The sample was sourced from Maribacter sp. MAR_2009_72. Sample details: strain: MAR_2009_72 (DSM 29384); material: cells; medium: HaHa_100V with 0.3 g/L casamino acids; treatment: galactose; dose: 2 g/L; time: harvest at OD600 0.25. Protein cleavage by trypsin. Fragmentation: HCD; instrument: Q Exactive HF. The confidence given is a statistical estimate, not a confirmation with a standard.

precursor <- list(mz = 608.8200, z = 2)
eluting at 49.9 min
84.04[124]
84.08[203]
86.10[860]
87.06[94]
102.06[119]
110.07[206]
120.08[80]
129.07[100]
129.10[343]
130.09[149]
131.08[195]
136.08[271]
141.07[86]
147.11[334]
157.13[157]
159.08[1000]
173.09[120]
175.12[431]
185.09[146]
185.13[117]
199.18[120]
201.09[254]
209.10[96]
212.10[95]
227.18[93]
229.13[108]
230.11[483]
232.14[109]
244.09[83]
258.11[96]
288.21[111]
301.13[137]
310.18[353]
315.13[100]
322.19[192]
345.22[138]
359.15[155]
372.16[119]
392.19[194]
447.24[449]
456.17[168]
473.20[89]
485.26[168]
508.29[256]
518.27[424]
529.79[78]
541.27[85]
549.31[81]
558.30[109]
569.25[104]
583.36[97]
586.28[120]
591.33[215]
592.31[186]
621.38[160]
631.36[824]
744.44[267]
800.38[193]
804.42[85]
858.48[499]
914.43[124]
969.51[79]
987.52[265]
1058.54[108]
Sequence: TGAENILAHYK - 0.99
Calculated mass: 1215.6248 Da
Mass error: +0.5 ppm
Explained intensity: 77%
Order not fixed by the main ion series: none
Ion assignments:
147.11 → y1
310.18 → y2
447.24 → y3
518.27 → y4
631.36 → y5
744.44 → y6
858.48 → y7
987.52 → y8
529.79 → y9²⁺
558.30 → y10²⁺
159.08 → b2
230.11 → b3
359.15 → b4
473.20 → b5
586.28 → b6
129.10 → y1-H2O
130.09 → y1-NH3
969.51 → y8-H2O
141.07 → b2-H2O
212.10 → b3-H2O
456.17 → b5-NH3
569.25 → b6-NH3
131.08 → a2
129.07 → GA internal
157.13 → LA-CO internal
173.09 → AE-CO internal
185.13 → LA internal
199.18 → IL-CO internal
201.09 → AE internal
209.10 → AH internal
227.18 → IL internal
244.09 → EN internal
258.11 → GAE internal
301.13 → HY internal
315.13 → AEN internal
322.19 → LAH internal
372.16 → AHY internal
84.04 → E-H2O immonium
84.08 → K-NH3 immonium
86.10 → L/I immonium
87.06 → N immonium
102.06 → E immonium
110.07 → H immonium
136.08 → Y immonium